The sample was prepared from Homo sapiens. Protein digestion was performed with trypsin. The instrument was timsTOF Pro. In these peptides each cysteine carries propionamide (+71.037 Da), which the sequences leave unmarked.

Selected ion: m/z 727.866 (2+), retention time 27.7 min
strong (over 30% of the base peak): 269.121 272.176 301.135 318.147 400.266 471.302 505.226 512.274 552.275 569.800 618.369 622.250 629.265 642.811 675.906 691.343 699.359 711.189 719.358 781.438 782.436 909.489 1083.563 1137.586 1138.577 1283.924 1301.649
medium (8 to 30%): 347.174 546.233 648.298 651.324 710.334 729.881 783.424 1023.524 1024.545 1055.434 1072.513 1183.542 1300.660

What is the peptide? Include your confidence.
GPYGGGGQYFAKPR - confident, 99%

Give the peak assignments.
272.176: y2+
318.147: b3+
400.266: y3+
471.302: y4+
512.274: y9++
546.233: b7+
618.369: y5+
699.359: y13++
719.358: prec-NH3++
781.438: y6+
909.489: y7+
1023.524: y9+
1137.586: y11+
1183.542: b12+
1300.660: y12+

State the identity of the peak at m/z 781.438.
The peak at m/z 781.438 is the ion y6+, which here means the last 6 residues (YFAKPR), charge 1+.